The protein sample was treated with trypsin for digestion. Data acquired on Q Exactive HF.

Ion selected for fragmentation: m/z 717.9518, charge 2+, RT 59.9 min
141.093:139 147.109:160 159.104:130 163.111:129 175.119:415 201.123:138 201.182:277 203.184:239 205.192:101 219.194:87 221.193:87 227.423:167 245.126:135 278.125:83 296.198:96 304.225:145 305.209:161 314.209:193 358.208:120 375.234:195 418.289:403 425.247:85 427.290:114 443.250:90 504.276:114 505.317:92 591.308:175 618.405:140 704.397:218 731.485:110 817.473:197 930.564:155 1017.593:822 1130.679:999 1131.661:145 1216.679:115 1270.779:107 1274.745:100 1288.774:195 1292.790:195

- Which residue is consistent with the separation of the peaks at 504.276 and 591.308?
  Gap 87.032: serine (S), residue mass 87.032.

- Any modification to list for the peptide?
  Yes. Mods: an iTRAQ 8-plex tag on the N-terminus.

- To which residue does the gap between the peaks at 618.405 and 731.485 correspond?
  The spacing of 113.080 matches leucine or isoleucine (L/I), whose residue mass is 113.084.

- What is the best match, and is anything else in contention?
  (itraq8)-LSLLLSEISR - 0.90

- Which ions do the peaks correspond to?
  y9 (1017.593), y1 (175.119), b1 (418.289), y6 (704.397), y7 (817.473), y3 (375.234), SLL internal (314.209), y5 (591.308), y8 (930.564), b3 (618.405), SL internal (201.123), y2-NH3 (245.126), y3-NH3 (358.208), SLLL internal (427.290), y4 (504.276), b4 (731.485), SLL-H2O internal (296.198), LLSE internal (443.250)

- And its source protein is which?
  Pachytene checkpoint protein 2 homolog (TRIP13, A0A452FN60), residues 369 to 378 (not unique: other genes encoding it, 1).

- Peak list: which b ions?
  b1, b3 and b4.

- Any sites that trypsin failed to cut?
  No site was missed.